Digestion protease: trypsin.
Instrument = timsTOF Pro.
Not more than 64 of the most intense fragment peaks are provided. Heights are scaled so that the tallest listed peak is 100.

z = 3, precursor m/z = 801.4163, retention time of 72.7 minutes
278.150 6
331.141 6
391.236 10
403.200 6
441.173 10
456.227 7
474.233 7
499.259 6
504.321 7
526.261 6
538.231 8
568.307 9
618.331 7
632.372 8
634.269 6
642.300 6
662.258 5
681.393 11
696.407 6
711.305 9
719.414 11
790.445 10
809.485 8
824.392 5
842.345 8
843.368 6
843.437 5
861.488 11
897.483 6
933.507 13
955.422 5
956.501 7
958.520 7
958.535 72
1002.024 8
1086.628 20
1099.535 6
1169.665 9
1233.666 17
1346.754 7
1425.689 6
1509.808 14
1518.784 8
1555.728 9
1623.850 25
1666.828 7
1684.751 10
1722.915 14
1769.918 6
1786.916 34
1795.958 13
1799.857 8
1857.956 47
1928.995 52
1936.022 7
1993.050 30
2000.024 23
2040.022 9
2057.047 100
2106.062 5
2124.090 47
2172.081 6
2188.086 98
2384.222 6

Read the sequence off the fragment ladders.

With m/z 801.4163 and charge 3+, the precursor has a neutral mass of 2401.227 Da.

y series, C-terminal residue first, counted from water plus a proton (19.018):
y2 278.150: +259.132 = a gap that could be K + M
y3 391.236: +113.086 = L/I
y4 504.321: +113.085 = L/I
y(n) 632.372: +128.051 = a gap that could be Q, or A + G
y(n) 719.414: +87.042 = S
y(n) 790.445: +71.031 = A
y(n) 861.488: +71.043 = A
y(n) 958.535: +97.047 = P
y(n) 1086.628: +128.093 = K
y(n) 1233.666: +147.038 = M(+15.99)
y(n) 1346.754: +113.088 = L/I
y(n) 1509.808: +163.054 = Y
y(n) 1623.850: +114.042 = N
y(n) 1786.916: +163.066 = Y
y(n) 1857.956: +71.040 = A
y(n) 1928.995: +71.039 = A
y(n) 2000.024: +71.029 = A
y(n) 2057.047: +57.023 = G
y(n) 2188.086: +131.039 = M
From the last y ion to the whole peptide (MH+): 214.15 = a gap that could be L/I + T

b series, read from the N-terminus, beginning at a proton (1.007):
b(n) 403.200: +402.193 = an unresolved gap
b(n) 474.233: +71.033 = A

The steps fix [214.15]MGAAAYNYLM(ox)KPAAS[128.051]LL[259.132], where a mass stands for residues that they leave open. Any L could be I.

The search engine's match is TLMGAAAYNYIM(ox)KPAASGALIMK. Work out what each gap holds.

214.15: TL, 214.132 by calculation
128.051: GA, 128.059 by calculation
259.132: MK, 259.135 by calculation
The whole peptide comes to 2401.221 Da, against 2401.227 measured.

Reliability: near certain, 99%
Labelled peaks:
ion	m/z
y2	278.150
y3	391.236
y4	504.321
y6	632.372
y7	719.414
y8	790.445
y9	861.488
y10	958.535
y11	1086.628
y12	1233.666
y13	1346.754
y14	1509.808
y15	1623.850
y16	1786.916
y17	1857.956
y18	1928.995
y19	2000.024
y20	2057.047
y21	2188.086
b4	403.200
b5	474.233
y12-CH4SO	1169.665
y16-CH4SO	1722.915
y19-CH4SO	1936.022
y20-CH4SO	1993.050
y20-NH3	2040.022
y21-CH4SO	2124.090
b5-H2O	456.227
int. MGAA	331.141
int. YNY	441.173
int. NYIM(ox)	538.231